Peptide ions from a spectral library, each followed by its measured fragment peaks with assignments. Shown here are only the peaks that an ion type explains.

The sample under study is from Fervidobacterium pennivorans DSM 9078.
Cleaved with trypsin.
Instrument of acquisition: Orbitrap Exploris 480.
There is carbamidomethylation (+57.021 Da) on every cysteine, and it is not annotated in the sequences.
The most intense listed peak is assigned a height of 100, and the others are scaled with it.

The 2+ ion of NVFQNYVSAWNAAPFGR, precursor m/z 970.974
120.081 43 imm. F
136.076 14 imm. Y
141.101 6 internal AP-CO
158.092 6 y1-NH3
159.091 11 imm. W
169.096 6 internal AP
175.119 30 y1
186.123 57 a2
214.118 55 b2
232.140 7 y2
243.107 8 internal QN
247.143 5 internal VF
276.134 20 internal FQ
361.188 17 b3
390.176 15 internal FQN
406.172 6 internal QNY
459.233 8 y4-NH3
476.261 74 y4
547.298 20 y5
586.263 9 b5-NH3
603.283 5 b5
618.330 11 y6
732.381 21 y7
749.330 9 b6-NH3
766.348 9 b6
918.455 36 y8
962.465 9 precursor-NH3^2+
989.494 26 y9
1059.490 5 y10-NH3
1076.526 100 y10
1175.594 67 y11
1338.664 31 y12
1452.705 43 y13
1563.731 9 y14-NH3
1580.757 21 y14
1727.834 11 y15
Certainty: 0.99

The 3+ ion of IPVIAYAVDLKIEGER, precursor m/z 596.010
136.076 100 imm. Y
175.119 24 y1
183.149 19 a2
211.144 20 b2
310.212 17 b3
361.186 10 y3
449.203 26 internal YAVD
490.225 11 y4
565.317 10 y10^2+
603.312 25 y5
646.846 19 y11^2+
682.363 24 y12^2+
731.403 14 y6
738.907 30 y13^2+
739.406 34 y13^2+ isotope
844.488 14 y7
959.518 28 y8
1058.578 16 y9
1129.623 18 y10
1292.672 11 y11
Certainty: 0.99